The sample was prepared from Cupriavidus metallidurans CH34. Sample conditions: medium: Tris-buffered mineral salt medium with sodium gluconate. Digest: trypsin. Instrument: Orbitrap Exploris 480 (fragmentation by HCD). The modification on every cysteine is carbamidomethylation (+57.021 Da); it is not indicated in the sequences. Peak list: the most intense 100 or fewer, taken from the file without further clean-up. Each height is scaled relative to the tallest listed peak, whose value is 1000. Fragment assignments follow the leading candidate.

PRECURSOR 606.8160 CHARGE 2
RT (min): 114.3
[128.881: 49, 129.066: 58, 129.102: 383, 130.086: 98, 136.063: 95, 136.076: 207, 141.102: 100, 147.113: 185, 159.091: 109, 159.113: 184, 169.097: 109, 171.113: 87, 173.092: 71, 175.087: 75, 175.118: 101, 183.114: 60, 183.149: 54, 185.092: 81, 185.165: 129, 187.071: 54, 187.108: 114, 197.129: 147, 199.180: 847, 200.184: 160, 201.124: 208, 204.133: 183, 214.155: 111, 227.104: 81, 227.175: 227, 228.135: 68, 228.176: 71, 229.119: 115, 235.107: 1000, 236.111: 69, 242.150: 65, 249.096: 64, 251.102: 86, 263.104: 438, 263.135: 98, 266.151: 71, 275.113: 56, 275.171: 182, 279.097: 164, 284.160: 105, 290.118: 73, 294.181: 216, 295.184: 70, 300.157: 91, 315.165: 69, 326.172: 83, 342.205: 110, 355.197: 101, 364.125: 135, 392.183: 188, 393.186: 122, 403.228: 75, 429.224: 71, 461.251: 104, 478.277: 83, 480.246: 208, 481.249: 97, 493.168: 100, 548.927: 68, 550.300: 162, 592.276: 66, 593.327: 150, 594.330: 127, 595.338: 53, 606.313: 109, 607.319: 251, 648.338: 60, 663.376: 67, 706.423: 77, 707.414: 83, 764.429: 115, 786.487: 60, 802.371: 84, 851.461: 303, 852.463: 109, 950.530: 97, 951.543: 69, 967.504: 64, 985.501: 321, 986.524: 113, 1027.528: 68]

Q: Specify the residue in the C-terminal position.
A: It is lysine (K).

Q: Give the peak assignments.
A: 235.107 is a2; 263.104 is b2; 129.102 is y1-H2O; 851.461 is y8; 147.113 is y1; 204.133 is y2; 275.171 is y3; 550.300 is y5; 764.429 is y7; 187.108 is y2-NH3; 852.463 is y8 13C; 130.086 is y1-NH3; 950.530 is y9; 403.228 is y4; 236.111 is a2 13C; 663.376 is y6

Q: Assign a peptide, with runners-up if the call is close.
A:
#1 DFVSTLFQAGK - 99%

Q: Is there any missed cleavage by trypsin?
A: No missed cleavages.

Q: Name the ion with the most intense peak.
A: That peak, m/z 235.107, is a2: the first 2 residues (DF), charge 1+, minus CO.

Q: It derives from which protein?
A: Beta-lactamase-like protein (Rmet_0338, Q1LRK2), residues 241 to 251.